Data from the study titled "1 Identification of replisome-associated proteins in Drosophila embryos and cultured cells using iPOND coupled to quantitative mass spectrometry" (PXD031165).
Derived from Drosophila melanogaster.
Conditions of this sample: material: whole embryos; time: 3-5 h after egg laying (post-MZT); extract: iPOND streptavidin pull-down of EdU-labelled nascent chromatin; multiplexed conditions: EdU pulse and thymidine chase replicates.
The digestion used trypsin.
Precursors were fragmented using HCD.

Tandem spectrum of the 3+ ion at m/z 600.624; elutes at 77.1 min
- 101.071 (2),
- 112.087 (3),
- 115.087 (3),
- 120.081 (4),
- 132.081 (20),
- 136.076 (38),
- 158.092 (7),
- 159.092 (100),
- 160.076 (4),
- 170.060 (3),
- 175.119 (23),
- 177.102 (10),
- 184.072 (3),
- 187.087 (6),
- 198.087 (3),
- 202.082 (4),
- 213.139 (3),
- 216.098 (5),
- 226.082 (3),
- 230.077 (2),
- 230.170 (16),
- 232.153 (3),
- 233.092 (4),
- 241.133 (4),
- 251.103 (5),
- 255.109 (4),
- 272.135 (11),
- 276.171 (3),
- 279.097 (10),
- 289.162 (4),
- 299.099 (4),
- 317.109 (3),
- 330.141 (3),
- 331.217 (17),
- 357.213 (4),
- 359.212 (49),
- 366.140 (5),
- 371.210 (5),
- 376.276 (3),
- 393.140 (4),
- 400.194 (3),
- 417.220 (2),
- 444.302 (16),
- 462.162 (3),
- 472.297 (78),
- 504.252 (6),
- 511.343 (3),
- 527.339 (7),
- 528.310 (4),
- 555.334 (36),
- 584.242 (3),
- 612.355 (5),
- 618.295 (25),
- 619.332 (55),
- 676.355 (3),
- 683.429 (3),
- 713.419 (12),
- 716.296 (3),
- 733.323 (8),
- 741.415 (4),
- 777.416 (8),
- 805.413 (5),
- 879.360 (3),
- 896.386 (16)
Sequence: (tmt)-ELM(ox)WVYDNSQNR
Est. probability: 99%
Modifications: a TMT 6/10/11-plex tag on the N-terminus and oxidation on M3 | Share of listed intensity explained: 82% | Bonds covered: 11 of 11 | Protein match: DNA topoisomerase 2 (Top2, P15348) | Location: 39-50 | Organism: Drosophila melanogaster | Order taken from the database: none
Peak assignments: 159.092 (W immonium), 472.297 (b2), 619.332 (b3), 359.212 (b1), 136.076 (Y immonium), 555.334 (b3-CH4SO), 618.295 (y5), 175.119 (y1), 331.217 (a1), 230.170 (whole tag), 896.386 (y7), 444.302 (a2), 272.135 (y2-NH3), 279.097 (internal-YD), 733.323 (y6), 777.416 (a4), 158.092 (y1-NH3), 504.252 (y4), 251.103 (internal-YD-CO), 805.413 (b4), 216.098 (internal-SQ), 289.162 (y2), 299.099 (internal-DNS-H2O), 202.082 (internal-NS), 741.415 (b4-CH4SO), 393.140 (internal-YDN), 112.087 (R-NH3 immonium), 400.194 (y3-NH3), 198.087 (internal-SQ-H2O), 317.109 (internal-DNS), 716.296 (y6-NH3), 184.072 (internal-NS-H2O), 879.360 (y7-NH3), 330.141 (internal-NSQ), 417.220 (y3), 230.077 (internal-DN), 101.071 (Q immonium)